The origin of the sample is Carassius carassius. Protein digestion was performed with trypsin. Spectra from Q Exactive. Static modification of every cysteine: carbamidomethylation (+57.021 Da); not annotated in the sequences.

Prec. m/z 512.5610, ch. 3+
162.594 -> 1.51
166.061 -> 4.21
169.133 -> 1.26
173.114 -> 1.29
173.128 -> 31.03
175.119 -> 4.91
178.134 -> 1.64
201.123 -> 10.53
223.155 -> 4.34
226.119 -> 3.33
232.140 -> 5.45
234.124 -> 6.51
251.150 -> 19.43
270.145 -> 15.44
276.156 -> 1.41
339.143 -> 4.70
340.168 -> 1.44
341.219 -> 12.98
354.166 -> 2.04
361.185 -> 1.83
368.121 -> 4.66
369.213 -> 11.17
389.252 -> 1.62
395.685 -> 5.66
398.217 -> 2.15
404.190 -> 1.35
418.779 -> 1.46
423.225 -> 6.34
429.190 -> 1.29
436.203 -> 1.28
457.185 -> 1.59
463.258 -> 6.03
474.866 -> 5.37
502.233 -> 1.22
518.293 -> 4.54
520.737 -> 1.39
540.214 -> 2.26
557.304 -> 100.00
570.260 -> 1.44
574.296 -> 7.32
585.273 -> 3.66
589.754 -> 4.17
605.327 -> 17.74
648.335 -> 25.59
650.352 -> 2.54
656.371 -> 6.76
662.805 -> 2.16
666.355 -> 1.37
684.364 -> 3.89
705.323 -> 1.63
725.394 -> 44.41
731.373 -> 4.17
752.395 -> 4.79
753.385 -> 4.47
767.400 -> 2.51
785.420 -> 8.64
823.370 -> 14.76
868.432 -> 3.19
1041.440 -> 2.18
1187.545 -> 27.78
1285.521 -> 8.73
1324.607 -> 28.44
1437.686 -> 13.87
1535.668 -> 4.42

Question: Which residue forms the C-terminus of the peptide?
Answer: Lysine (K).

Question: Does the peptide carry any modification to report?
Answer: Yes, it bears phosphorylation on T7.

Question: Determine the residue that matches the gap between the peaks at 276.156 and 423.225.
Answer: Observed difference: 147.069. Matching residue: phenylalanine (F). Residue mass: 147.068.

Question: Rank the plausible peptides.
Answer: LHFGDHT[Phospho]PQFEK [secure, 99%]

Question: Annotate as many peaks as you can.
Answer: 223.155 [a2+], 251.150 [b2+], 276.156 [y2+], 354.166 [b6++], 395.685 [b7-H3PO4++], 398.217 [b3+], 423.225 [y3+], 457.185 [int(HFGD)], 474.866 [y11+++], 520.737 [y9-H3PO4++], 570.260 [b5+], 648.335 [y5+], 662.805 [y11-H3PO4++], 731.373 [y6-H3PO4+], 868.432 [y7-H3PO4+], 1187.545 [y10-H3PO4+], 1285.521 [y10+], 1324.607 [y11-H3PO4+], 1535.668 [parent+]